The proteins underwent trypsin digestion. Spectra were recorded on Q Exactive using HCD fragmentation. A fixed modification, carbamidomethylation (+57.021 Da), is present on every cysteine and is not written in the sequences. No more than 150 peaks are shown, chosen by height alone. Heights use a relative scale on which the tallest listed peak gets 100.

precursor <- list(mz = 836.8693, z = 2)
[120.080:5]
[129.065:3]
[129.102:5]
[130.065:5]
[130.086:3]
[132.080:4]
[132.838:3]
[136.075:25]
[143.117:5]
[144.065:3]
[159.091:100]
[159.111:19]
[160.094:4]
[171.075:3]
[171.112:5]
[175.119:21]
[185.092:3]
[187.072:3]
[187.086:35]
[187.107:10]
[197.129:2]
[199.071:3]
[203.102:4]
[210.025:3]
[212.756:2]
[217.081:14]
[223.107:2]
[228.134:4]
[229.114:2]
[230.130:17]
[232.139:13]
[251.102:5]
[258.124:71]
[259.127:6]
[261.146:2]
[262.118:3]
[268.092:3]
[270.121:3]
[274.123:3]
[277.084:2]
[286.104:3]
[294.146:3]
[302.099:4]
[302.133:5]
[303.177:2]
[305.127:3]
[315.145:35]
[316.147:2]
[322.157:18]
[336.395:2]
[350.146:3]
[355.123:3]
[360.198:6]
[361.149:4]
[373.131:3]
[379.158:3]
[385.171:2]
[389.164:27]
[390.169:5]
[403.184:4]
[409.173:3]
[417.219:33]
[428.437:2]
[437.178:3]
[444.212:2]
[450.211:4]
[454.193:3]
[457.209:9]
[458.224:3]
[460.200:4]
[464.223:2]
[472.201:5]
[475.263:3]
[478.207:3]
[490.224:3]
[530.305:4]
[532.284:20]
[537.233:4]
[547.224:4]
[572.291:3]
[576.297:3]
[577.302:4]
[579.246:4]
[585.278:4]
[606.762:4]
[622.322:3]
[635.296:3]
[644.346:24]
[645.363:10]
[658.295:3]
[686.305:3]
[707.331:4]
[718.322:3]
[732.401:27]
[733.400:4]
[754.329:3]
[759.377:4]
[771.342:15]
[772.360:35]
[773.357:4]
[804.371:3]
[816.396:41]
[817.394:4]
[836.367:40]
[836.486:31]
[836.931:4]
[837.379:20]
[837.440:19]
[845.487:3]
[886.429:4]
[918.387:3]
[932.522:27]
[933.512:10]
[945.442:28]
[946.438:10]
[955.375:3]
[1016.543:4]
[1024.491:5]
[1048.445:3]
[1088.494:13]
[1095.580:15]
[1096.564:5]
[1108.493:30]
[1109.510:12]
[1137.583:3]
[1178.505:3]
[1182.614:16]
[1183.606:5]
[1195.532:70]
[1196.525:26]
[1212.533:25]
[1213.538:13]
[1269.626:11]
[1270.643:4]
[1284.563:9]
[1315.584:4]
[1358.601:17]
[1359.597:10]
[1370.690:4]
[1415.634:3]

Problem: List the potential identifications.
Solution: GAWYSYEGDNIGQGR
Confidence: confident

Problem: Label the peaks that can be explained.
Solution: y1 (175.12); y2 (232.14); y3 (360.20); y4 (417.22); y5 (530.31); y6 (644.35); y7 (759.38); y8 (816.40); y9 (945.44); y10 (1108.49); y11 (1195.53); y12 (1358.60); b2 (129.07); b3 (315.15); b4 (478.21); y9-H2O++ (464.22); y11-NH3 (1178.51); b4-H2O (460.20); b5-H2O (547.22); a4 (450.21); internal IG-CO (143.12); internal IG (171.11); internal EG (187.07); internal YS-CO (223.11); internal NI (228.13); internal AW-CO (230.13); internal YS (251.10); internal AW (258.12); internal EGD (302.10); internal WYS (437.18); immonium Y (136.08); immonium W (159.09); immonium W iso1 (160.09); internal AW iso1 (259.13); b3 iso1 (316.15); y8 iso1 (817.39); y9 iso1 (946.44); y11 iso1 (1196.53); y12 iso1 (1359.60)

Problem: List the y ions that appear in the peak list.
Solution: y1, y2, y3, y4, y5, y6, y7, y8, y9, y10, y11 and y12.

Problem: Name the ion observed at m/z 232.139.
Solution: The ion at m/z 232.139 is y2, corresponding to the last 2 residues (GR), charge 1+.

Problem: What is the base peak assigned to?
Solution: Peak at m/z 159.091, assigned immonium W: the immonium ion of tryptophan.